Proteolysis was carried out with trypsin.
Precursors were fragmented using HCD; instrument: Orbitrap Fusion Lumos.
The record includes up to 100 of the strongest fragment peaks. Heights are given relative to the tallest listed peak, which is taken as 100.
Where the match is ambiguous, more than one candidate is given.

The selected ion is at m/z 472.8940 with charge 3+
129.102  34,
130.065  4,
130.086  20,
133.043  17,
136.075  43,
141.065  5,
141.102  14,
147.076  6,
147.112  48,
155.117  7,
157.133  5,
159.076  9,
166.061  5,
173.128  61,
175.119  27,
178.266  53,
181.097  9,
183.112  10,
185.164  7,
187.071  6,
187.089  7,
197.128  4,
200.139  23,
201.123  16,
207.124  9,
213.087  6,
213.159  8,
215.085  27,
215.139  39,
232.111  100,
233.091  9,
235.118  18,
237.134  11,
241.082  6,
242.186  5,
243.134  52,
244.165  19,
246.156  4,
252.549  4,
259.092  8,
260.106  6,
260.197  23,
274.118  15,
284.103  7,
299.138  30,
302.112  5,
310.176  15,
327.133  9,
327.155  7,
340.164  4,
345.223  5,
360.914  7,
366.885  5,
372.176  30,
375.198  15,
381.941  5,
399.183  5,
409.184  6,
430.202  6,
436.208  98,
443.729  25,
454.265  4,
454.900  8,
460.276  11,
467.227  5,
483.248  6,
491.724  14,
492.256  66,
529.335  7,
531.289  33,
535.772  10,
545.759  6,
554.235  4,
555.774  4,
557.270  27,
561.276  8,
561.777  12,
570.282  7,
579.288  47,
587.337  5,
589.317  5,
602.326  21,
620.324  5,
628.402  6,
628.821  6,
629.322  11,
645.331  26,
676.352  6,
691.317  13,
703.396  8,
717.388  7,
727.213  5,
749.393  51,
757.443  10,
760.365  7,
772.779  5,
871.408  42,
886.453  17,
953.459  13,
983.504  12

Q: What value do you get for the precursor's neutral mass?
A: Applying (m/z − 1.00728) × 3 yields 1415.660 Da.

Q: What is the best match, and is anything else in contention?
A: C(cam)VSSPHFQVAER
Confidence: high

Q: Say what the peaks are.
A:
- a1, 133.043
- y1, 175.119
- a2, 232.111
- b2, 260.106
- y3, 375.198
- int SSPH, 409.184
- y7++, 443.729
- y8-H2O++, 483.248
- y8++, 492.256
- y9++, 535.772
- y10-H2O++, 570.282
- y10++, 579.288
- y5, 602.326
- y11++, 628.821
- y6, 749.393
- y7, 886.453
- y8, 983.504
Looks chimeric with: NIVHNYSEAEIK [z=3] - y1 147.112, y2 260.197, y4 460.276, y5 589.317, y6 676.352, y8 953.459